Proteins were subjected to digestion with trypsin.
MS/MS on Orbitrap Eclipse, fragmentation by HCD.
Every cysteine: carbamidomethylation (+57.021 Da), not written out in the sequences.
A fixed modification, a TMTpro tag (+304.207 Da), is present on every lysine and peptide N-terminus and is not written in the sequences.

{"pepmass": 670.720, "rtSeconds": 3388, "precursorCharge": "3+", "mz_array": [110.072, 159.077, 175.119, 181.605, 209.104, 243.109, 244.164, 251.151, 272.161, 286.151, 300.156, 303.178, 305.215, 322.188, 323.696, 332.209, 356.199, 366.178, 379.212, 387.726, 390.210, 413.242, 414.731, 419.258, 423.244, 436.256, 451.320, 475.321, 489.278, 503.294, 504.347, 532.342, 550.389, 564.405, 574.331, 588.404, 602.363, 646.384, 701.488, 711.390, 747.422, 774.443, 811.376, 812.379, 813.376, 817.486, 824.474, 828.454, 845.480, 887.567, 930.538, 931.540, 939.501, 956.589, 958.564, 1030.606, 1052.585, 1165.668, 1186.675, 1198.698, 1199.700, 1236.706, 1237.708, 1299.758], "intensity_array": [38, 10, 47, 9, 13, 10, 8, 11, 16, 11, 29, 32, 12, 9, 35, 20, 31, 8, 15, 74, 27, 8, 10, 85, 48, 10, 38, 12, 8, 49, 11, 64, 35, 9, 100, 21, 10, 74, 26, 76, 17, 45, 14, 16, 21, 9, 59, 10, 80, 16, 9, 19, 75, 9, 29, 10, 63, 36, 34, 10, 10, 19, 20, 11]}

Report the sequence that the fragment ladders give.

The neutral mass of the precursor (m/z 670.720, 3+) is 2009.138 Da.

For the y series, read from the C-terminus and start from water plus a proton (19.018):
y1 175.119: +156.101 = R
y 390.210: +215.091 = a mass that would fit N + T, or Q + S
y 503.294: +113.084 = L/I
y 574.331: +71.037 = A
y 711.390: +137.059 = H
y 824.474: +113.084 = L/I
y 939.501: +115.027 = D
y 1052.585: +113.084 = L/I
y 1165.668: +113.083 = L/I
y 1236.706: +71.038 = A
Difference between MH+ and the last y ion: 773.44 = an unresolved gap

Stepping through the b ions from the N-terminus, beginning from a proton (1.007):
b1 419.258: +418.251 = N with the terminal +304.21
b2 532.342: +113.084 = L/I
b3 646.384: +114.042 = N
b4 774.443: +128.059 = Q
b5 845.480: +71.037 = A
b6 958.564: +113.084 = L/I
b8 1186.675: +228.111 = a mass that would fit D + L/I, or E + V, or M + P
b9 1299.758: +113.083 = L/I

Partial sequence: NLNQALLDLHAL[gap 215.091]R. I and L are not distinguished.

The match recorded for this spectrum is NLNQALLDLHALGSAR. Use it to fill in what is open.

Gap 215.091 -> GSA (215.091)
Its calculated mass is 2009.134 Da, and the precursor gives 2009.138.

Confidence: 0.98
Marked peaks: 110.07 is imm. H | 159.08 is int. SA | 175.12 is y1 | 209.10 is int. HA | 243.11 is int. NQ | 251.15 is int. LH | 305.22 is cleaved tag | 322.19 is int. LHA | 356.20 is y7++ | 366.18 is int. DLH | 379.21 is int. HALG | 390.21 is y4 | 413.24 is int. ALLD | 419.26 is b1 | 503.29 is y5 | 504.35 is a2 | 532.34 is b2 | 574.33 is y6 | 646.38 is b3 | 711.39 is y7 | 774.44 is b4 | 817.49 is a5 | 824.47 is y8 | 828.45 is b5-NH3 | 845.48 is b5 | 939.50 is y9 | 958.56 is b6 | 1052.59 is y10 | 1165.67 is y11 | 1186.68 is b8 | 1236.71 is y12 | 1237.71 is y12 M+1 | 1299.76 is b9